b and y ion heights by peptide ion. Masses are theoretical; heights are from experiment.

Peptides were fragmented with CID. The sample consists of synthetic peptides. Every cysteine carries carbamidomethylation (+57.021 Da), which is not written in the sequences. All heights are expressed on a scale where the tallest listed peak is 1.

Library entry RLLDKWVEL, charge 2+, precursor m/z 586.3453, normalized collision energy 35
261.145[0.11] (y2+)
270.192[0.05] (b2+)
360.213[0.07] (y3+)
383.277[0.19] (b3+)
406.742[0.16] (b6++)
456.277[0.72] (b7++)
498.303[1.00] (b4+)
508.295[0.03] (y8++)
520.798[0.88] (b8++)
546.292[0.09] (y4+)
626.398[0.44] (b5+)
674.387[0.27] (y5+)
789.414[0.03] (y6+)
812.478[0.32] (b6+)
902.498[0.02] (y7+)
911.546[1.00] (b7+)
1015.582[0.02] (y8+)
1040.589[0.02] (b8+)

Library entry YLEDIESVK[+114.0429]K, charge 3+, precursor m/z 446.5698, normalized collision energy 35
147.113[0.06] (y1+)
244.663[0.07] (y3++)
277.155[0.41] (b2+)
288.179[0.28] (y4++)
352.701[0.07] (y5++)
389.251[1.00] (y2+)
406.197[0.06] (b3+)
409.243[0.27] (y6++)
466.756[0.12] (y7++)
488.319[0.21] (y3+)
521.224[0.26] (b4+)
531.277[0.69] (y8++)
575.351[0.91] (y4+)
587.819[0.30] (y9++)
596.298[0.04] (b9++)
634.308[0.42] (b5+)
704.394[0.14] (y5+)
763.351[0.16] (b6+)
817.478[0.02] (y6+)
850.383[0.04] (b7+)
932.505[0.01] (y7+)

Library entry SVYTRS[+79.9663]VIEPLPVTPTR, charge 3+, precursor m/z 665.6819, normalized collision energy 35
276.167[0.02] (y2+)
335.698[0.89] (y6++)
373.219[0.15] (y3+)
392.240[0.03] (y7++)
437.197[0.03] (b7++)
440.766[0.75] (y8++)
451.219[0.02] (b4+)
474.267[0.34] (y4+)
493.739[0.09] (b8++)
505.287[0.24] (y9++)
558.260[0.51] (b9++)
561.830[0.18] (y10++)
573.336[0.11] (y5+)
606.787[0.32] (b10++)
607.320[0.21] (b5+)
611.364[0.02] (y11++)
670.388[1.00] (y6+)
711.855[0.06] (b12++)
761.389[0.08] (b13++)
774.318[0.02] (b6+)
783.472[0.12] (y7+)
811.913[0.04] (b14++)
860.440[0.03] (b15++)
873.387[0.19] (b7+)
880.525[0.74] (y8+)
904.969[0.01] (y15++)
910.963[0.01] (b16++)
986.471[0.24] (b8+)
1009.568[0.10] (y9+)
1115.513[0.55] (b9+)
1122.652[0.03] (y10+)
1325.650[0.25] (b11+)

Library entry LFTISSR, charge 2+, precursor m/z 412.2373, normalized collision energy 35
261.160[0.41] (b2+)
262.151[0.09] (y2+)
349.183[0.19] (y3+)
362.207[0.12] (b3+)
462.267[0.12] (y4+)
475.292[0.06] (b4+)
562.324[0.03] (b5+)
563.315[1.00] (y5+)
710.383[0.03] (y6+)